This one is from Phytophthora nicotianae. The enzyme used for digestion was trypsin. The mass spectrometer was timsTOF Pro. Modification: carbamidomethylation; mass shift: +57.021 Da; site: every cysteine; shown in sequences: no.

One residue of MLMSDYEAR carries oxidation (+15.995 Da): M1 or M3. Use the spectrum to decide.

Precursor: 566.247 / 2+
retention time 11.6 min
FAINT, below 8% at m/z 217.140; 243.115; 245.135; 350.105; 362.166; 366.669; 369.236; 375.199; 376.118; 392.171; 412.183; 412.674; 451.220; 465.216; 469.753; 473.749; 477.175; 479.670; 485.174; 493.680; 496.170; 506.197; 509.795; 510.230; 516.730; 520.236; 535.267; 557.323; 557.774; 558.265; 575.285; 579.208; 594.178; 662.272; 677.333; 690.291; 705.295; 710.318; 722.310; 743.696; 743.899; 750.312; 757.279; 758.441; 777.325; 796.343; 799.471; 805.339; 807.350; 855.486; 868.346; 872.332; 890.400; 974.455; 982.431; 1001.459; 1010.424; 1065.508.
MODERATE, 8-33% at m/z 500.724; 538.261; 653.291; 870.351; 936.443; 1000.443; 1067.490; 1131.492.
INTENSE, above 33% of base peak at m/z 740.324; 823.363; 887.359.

Answer: M3 (MLM[+15.9949]SDYEAR). Looking at y8++ at 500.724, y7+ at 887.359 and y8+ at 1000.443, the match is with M3, not with M1.

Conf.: 0.99
Peak annotations: a2+ = 217.14, b2+ = 245.14, int. M[+15.9949]SD = 350.11, y3+ = 375.20, b3+ = 392.17, y8++ = 500.72, y4+ = 538.26, y5+ = 653.29, y6-H2O+ = 722.31, y6+ = 740.32, y7-CH4SO+ = 823.36, y7+ = 887.36, y8-CH4SO+ = 936.44, y8-H2O+ = 982.43, y8+ = 1000.44